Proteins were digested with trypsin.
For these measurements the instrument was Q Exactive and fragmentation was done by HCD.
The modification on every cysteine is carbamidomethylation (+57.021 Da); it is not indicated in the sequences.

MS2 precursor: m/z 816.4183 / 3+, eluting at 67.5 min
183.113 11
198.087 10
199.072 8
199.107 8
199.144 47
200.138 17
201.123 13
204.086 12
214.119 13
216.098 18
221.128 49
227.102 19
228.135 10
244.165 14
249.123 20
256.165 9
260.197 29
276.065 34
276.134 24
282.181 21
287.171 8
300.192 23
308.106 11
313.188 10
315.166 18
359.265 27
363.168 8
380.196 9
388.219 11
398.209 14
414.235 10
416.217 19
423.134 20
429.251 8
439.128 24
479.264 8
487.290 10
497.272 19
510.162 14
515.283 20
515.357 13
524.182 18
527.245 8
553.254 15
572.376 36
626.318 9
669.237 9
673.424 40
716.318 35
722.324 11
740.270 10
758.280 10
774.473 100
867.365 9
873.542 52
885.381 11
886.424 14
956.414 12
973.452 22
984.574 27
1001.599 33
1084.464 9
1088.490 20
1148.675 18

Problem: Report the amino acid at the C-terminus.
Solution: K = lysine.

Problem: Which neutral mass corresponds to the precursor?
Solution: (m/z − 1.00728) × 3 = 2446.233 Da.

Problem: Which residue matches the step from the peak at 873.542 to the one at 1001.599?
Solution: Spacing 128.057 -> glutamine (Q), residue mass 128.059.

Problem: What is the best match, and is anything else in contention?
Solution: VVTFCDYAQNTFQVTTGGVVLK 99%

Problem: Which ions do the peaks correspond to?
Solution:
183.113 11 internal VT-H2O
198.087 10 internal NT-H2O
199.072 8 unknown
199.107 8 unknown
199.144 47 b2
200.138 17 internal QV-CO
201.123 13 internal VT
204.086 12 unknown
214.119 13 internal GGV
216.098 18 internal NT
221.128 49 internal TF-CO
227.102 19 unknown
228.135 10 internal QV
244.165 14 unknown
249.123 20 internal TF
256.165 9 internal GVV
260.197 29 y2
276.065 34 internal CD
276.134 24 internal FQ
282.181 21 b3-H2O
287.171 8 unknown
300.192 23 b3
308.106 11 internal FC
313.188 10 internal GGVV
315.166 18 internal TGGV
359.265 27 y3
363.168 8 internal YAQ
380.196 9 unknown
388.219 11 unknown
398.209 14 unknown
414.235 10 unknown
416.217 19 unknown
423.134 20 internal FCD
429.251 8 b4-H2O
439.128 24 internal CDY
479.264 8 unknown
487.290 10 unknown
497.272 19 unknown
510.162 14 internal CDYA
515.283 20 unknown
515.357 13 y5
524.182 18 internal TFCD
527.245 8 unknown
553.254 15 unknown
572.376 36 y6
626.318 9 unknown
669.237 9 unknown
673.424 40 y7
716.318 35 unknown
722.324 11 b6
740.270 10 unknown
758.280 10 unknown
774.473 100 y8
867.365 9 b7-H2O
873.542 52 y9
885.381 11 b7
886.424 14 unknown
956.414 12 b8
973.452 22 unknown
984.574 27 y10-NH3
1001.599 33 y10
1084.464 9 unknown
1088.490 20 unknown
1148.675 18 y11